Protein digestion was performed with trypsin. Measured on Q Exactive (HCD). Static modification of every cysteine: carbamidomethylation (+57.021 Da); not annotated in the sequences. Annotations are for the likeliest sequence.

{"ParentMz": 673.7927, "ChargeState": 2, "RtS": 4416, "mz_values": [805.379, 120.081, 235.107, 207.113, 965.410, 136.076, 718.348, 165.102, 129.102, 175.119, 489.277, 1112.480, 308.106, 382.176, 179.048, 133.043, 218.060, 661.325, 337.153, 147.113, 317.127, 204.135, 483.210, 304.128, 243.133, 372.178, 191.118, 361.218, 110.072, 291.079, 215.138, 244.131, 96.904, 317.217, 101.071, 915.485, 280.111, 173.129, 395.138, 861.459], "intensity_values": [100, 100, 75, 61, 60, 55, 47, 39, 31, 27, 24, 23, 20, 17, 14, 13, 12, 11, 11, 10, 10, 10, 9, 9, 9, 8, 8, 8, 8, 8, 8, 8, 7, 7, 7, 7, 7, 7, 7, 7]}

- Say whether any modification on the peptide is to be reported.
  No modifications to list.

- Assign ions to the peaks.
  y1 175.119 | y3 361.218 | y4 489.277 | y6 661.325 | y7 718.348 | y8 805.379 | y9 965.410 | y9^2 483.210 | y10 1112.480 | b2 235.107 | b3 382.176 | a2 207.113 | internal FC-CO 280.111 | internal FC 308.106 | internal FCS 395.138 | Imm-Q 101.071 | Imm-F 120.081 | Imm-C(cam) 133.043 | Imm-Y 136.076

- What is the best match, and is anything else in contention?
  YAFCSGGDQSVR [almost certain]

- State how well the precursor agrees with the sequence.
  The error is -0.9 ppm, given a calculated m/z of 673.7933.

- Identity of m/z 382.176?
  Assignment for m/z 382.176: b3, i.e. the first 3 residues (YAF), charge 1+.